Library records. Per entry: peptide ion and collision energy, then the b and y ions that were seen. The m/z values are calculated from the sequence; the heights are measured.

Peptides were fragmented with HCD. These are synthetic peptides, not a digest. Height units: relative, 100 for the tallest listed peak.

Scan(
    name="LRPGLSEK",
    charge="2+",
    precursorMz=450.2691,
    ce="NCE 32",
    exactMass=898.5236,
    peakList={147.113: (78, "y1"), 270.192: (52, "b2"), 276.155: (13, "y2"), 312.695: (4, "b6^2"), 315.676: (4, "y6^2"), 363.187: (22, "y3"), 393.727: (4, "y7^2"), 424.267: (4, "b4"), 533.293: (4, "y5"), 537.351: (43, "b5"), 624.383: (61, "b6"), 630.346: (78, "y6"), 753.425: (100, "b7")}
)

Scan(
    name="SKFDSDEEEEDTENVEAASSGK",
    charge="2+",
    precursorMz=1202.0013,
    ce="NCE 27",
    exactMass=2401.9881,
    peakList={147.113: (12, "y1"), 204.134: (18, "y2"), 216.134: (33, "b2"), 291.166: (56, "y3"), 363.203: (26, "b3"), 378.198: (100, "y4"), 449.235: (78, "y5"), 478.230: (79, "b4"), 520.273: (98, "y6"), 565.262: (12, "b5"), 649.315: (98, "y7"), 680.289: (66, "b6"), 748.384: (32, "y8"), 809.331: (42, "b7"), 862.427: (47, "y9"), 938.374: (49, "b8"), 977.887: (9, "b17^2"), 991.469: (31, "y10"), 1056.922: (14, "b19^2"), 1067.416: (60, "b9"), 1092.517: (86, "y11"), 1094.438: (37, "y20^2"), 1196.459: (53, "b10"), 1207.544: (67, "y12"), 1311.486: (58, "b11"), 1336.586: (61, "y13"), 1412.534: (21, "b12"), 1465.629: (65, "y14"), 1541.576: (27, "b13"), 1594.672: (46, "y15"), 1655.619: (26, "b14"), 1723.714: (30, "y16"), 1754.688: (39, "b15"), 1838.741: (15, "y17"), 1883.730: (26, "b16"), 1925.773: (38, "y18"), 1954.767: (19, "b17")}
)

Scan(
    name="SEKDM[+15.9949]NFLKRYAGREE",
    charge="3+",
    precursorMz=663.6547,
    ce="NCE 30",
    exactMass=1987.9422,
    peakList={217.082: (24, "b2"), 440.717: (6, "y7^2"), 460.204: (18, "b4"), 504.765: (6, "y8^2"), 561.307: (12, "y9^2"), 633.319: (12, "b10^2"), 634.841: (12, "y10^2"), 691.862: (18, "y11^2"), 724.326: (6, "y6"), 765.380: (29, "y12^2"), 822.894: (100, "y13^2"), 886.941: (47, "y14^2")}
)

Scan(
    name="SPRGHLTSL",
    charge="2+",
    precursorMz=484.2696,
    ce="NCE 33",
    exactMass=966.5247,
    peakList={110.071: (1, "imm H"), 132.102: (9, "y1"), 219.134: (27, "y2"), 268.140: (21, "b5^2"), 320.182: (6, "y3"), 324.682: (29, "b6^2"), 341.193: (3, "b3"), 375.206: (44, "b7^2"), 398.215: (3, "b4"), 418.722: (22, "b8^2"), 535.274: (100, "b5"), 648.358: (37, "b6"), 749.405: (9, "b7"), 836.437: (3, "b8")}
)

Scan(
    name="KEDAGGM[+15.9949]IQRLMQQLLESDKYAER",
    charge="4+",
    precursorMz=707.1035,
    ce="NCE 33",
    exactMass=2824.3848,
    peakList={175.119: (63, "y1"), 258.145: (11, "b2"), 304.162: (9, "y2"), 333.682: (23, "y5^2"), 353.147: (9, "b7^2"), 373.172: (20, "b3"), 375.199: (26, "y3"), 391.196: (11, "y6^2"), 434.712: (31, "y7^2"), 444.209: (6, "b4"), 492.243: (9, "b13^3"), 499.233: (17, "y8^2"), 534.929: (14, "b14^3"), 538.262: (66, "y4"), 551.769: (6, "b10^2"), 555.775: (34, "y9^2"), 558.252: (11, "b6"), 572.624: (6, "b15^3"), 608.311: (23, "b11^2"), 612.317: (9, "y10^2"), 666.357: (57, "y5"), 673.831: (63, "b12^2"), 676.346: (9, "y11^2"), 682.343: (14, "b18^3"), 705.287: (9, "b7"), 737.861: (54, "b13^2"), 740.376: (6, "y12^2"), 781.384: (34, "y6"), 794.735: (9, "y20^3"), 801.890: (83, "b14^2"), 805.896: (9, "y13^2"), 818.414: (29, "y21^3"), 856.756: (31, "y22^3"), 858.432: (51, "b15^2"), 868.416: (83, "y7"), 899.771: (31, "y23^3"), 997.458: (100, "y8"), 1080.525: (9, "b19^2"), 1110.543: (60, "y9"), 1223.627: (14, "y10")}
)

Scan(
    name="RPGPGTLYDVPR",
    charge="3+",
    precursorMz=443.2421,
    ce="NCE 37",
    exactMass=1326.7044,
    peakList={175.119: (38, "y1"), 233.132: (2, "b5^2"), 254.161: (29, "b2"), 272.172: (49, "y2"), 283.656: (2, "b6^2"), 311.183: (12, "b3"), 340.198: (2, "b7^2"), 371.240: (100, "y3"), 408.235: (1, "b4"), 465.257: (22, "b5"), 486.267: (78, "y4"), 566.305: (57, "b6"), 649.330: (63, "y5"), 679.389: (20, "b7"), 762.414: (6, "y6"), 957.479: (3, "b9")}
)

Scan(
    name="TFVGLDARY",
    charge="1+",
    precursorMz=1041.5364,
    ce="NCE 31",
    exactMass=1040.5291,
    peakList={249.123: (10, "b2"), 338.182: (4, "y2"), 348.192: (3, "b3"), 405.213: (6, "b4"), 409.219: (100, "y3"), 524.246: (3, "y4"), 633.324: (2, "b6"), 694.352: (2, "y6"), 704.361: (1, "b7"), 793.420: (2, "y7"), 860.462: (9, "b8"), 940.489: (2, "y8")}
)

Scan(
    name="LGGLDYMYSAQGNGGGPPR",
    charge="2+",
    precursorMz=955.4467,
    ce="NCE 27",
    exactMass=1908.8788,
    peakList={228.134: (16, "b3"), 341.218: (6, "b4"), 369.224: (16, "y3"), 426.246: (10, "y4"), 456.245: (15, "b5"), 483.267: (7, "y5"), 540.289: (15, "y6"), 619.309: (7, "b6"), 654.332: (11, "y7"), 711.353: (48, "y8"), 750.349: (13, "b7"), 839.412: (31, "y9"), 910.449: (39, "y10"), 913.412: (7, "b8"), 997.481: (90, "y11"), 1160.544: (100, "y12"), 1291.585: (62, "y13"), 1454.648: (33, "y14"), 1569.675: (19, "y15")}
)

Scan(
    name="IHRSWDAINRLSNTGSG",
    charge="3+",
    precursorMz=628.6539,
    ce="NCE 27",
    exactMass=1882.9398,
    peakList={163.071: (37, "y2"), 220.093: (10, "y3"), 251.150: (4, "b2"), 398.198: (13, "b6^2"), 433.717: (16, "b7^2"), 490.259: (14, "b8^2"), 625.331: (15, "b10^2"), 681.873: (8, "b11^2"), 725.389: (18, "b12^2"), 782.411: (54, "b13^2"), 791.401: (3, "y8"), 795.390: (12, "b6"), 817.406: (6, "y15^2"), 832.934: (30, "b14^2"), 861.445: (100, "b15^2"), 866.427: (14, "b7"), 885.935: (4, "y16^2"), 904.961: (4, "b16^2"), 905.444: (14, "y9")}
)

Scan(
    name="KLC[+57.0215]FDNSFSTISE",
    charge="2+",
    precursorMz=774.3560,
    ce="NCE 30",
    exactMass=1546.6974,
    peakList={148.060: (31, "y1"), 235.092: (100, "y2"), 242.186: (3, "b2"), 348.177: (9, "y3"), 402.217: (6, "b3"), 433.197: (6, "b7^2"), 449.224: (2, "y4"), 506.731: (4, "b8^2"), 549.285: (5, "b4"), 550.247: (5, "b9^2"), 600.771: (2, "b10^2"), 664.312: (7, "b5"), 683.325: (4, "y6"), 778.355: (6, "b6"), 865.387: (34, "b7"), 1012.456: (19, "b8"), 1099.488: (13, "b9"), 1200.535: (35, "b10"), 1313.620: (16, "b11")}
)

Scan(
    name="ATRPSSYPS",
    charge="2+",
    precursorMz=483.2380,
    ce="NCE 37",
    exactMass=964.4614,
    peakList={173.092: (1, "b2"), 203.103: (100, "y2"), 329.193: (13, "b3"), 513.278: (2, "b5"), 600.310: (26, "b6"), 763.373: (39, "b7")}
)

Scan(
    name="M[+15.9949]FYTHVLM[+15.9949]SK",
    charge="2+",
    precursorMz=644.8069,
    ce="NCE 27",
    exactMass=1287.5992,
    peakList={147.113: (16, "y1"), 234.145: (48, "y2"), 295.111: (87, "b2"), 365.699: (13, "y6^2"), 381.180: (39, "y3"), 398.178: (3, "b6^2"), 416.223: (16, "y7^2"), 458.174: (65, "b3"), 494.264: (61, "y4"), 497.755: (42, "y8^2"), 528.238: (10, "b8^2"), 559.222: (13, "b4"), 571.289: (26, "y9^2"), 593.333: (45, "y5"), 696.281: (23, "b5"), 730.392: (74, "y6"), 795.349: (29, "b6"), 831.439: (100, "y7"), 908.433: (29, "b7"), 994.503: (94, "y8"), 1055.469: (19, "b8"), 1141.571: (16, "y9")}
)